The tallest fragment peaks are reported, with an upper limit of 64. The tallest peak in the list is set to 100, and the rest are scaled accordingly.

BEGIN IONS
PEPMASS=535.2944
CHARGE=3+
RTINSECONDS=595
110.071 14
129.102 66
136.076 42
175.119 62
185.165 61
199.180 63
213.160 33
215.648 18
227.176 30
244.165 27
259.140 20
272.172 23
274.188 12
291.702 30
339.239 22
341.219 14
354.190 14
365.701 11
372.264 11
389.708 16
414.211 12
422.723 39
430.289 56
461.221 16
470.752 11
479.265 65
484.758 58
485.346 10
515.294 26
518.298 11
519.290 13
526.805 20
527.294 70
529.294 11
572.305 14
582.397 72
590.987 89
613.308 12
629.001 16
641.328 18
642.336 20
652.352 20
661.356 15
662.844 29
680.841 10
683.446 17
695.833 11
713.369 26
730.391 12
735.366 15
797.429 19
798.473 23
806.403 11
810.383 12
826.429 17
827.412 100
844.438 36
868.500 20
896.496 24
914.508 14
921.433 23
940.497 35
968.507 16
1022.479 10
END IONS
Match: KKEADYADTPLKPK
Confidence in the match: very strong, 99%
PTMs: none; Chemical formula: C72H118N18O23; Monoisotopic mass: 1602.8617 Da; Intensity explained: 24%; Cleavages seen: 9 of 13; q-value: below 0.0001; Protein: HNH Cas9-type domain-containing protein (Amuc_2010, B2UP49); Stretches of unproven order: E3-D5, P13-K14
Labelled peaks: b2 2+ (129.102), imm(Y) (136.076), y2 (244.165), y5 2+ (291.702), int PLK (339.239), y3 (372.264), b8 2+ (461.221), y4 (485.346), precursor-H2O 3+ (529.294), b5 (572.305), y5 (582.397), y6 (683.446), b6 (735.366), y7 (798.473), b7 (806.403), b8 (921.433), b9 (1022.479)

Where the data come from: This one is from Akkermansia muciniphila ATCC BAA-835. Experimental condition: strain: MucT (ATCC BAA-835); material: cells; medium: basal medium; treatment: vehicle control; time: 12 h. Proteins were digested with trypsin. Setup: Orbitrap Exploris 480, HCD.